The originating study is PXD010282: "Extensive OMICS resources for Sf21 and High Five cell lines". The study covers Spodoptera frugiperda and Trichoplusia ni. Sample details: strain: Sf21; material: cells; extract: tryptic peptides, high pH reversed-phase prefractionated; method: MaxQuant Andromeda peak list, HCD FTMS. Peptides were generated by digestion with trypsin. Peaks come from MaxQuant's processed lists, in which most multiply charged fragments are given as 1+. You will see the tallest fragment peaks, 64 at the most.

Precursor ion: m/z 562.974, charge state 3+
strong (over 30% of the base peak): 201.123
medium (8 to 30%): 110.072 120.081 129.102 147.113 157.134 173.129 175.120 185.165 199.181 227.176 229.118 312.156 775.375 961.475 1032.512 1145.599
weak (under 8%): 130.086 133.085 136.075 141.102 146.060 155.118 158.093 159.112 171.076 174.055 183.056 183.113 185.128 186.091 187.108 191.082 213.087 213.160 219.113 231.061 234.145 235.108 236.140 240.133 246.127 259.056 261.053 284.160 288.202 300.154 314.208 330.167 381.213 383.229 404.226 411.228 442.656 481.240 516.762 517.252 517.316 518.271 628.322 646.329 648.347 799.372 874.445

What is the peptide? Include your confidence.
DLTVILASVEQHFSK, probability 0.99

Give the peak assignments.
201.123: a2 | 120.081: imm F | 1032.512: y9 | 199.181: int. IL-CO | 129.102: y1-H2O | 961.475: y8 | 312.156: b3-H2O | 147.113: y1 | 229.118: b2 | 157.134: int. LA-CO | 775.375: y6 | 227.176: int. IL | 110.072: imm H | 185.165: int. VI-CO | 1145.599: y10 | 518.271: y4 | 314.208: int. LTV | 411.228: b4-H2O | 130.086: y1-NH3 | 213.160: int. VI | 381.213: y3 | 185.128: int. LA | 330.167: b3 | 234.145: y2 | 481.240: y8 2+ | 874.445: y7 | 628.322: y5-H2O | 516.762: y9 2+ | 646.329: y5 | 235.108: int. FS | 187.108: int. SV | 159.112: int. SV-CO

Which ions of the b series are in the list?
b2 and b3.

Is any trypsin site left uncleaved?
No missed sites.

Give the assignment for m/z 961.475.
That's y8 at m/z 961.475, in other words the last 8 residues (SVEQHFSK), charge 1+.

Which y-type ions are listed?
y1, y2, y3, y4, y5, y6, y7, y8, y9 and y10.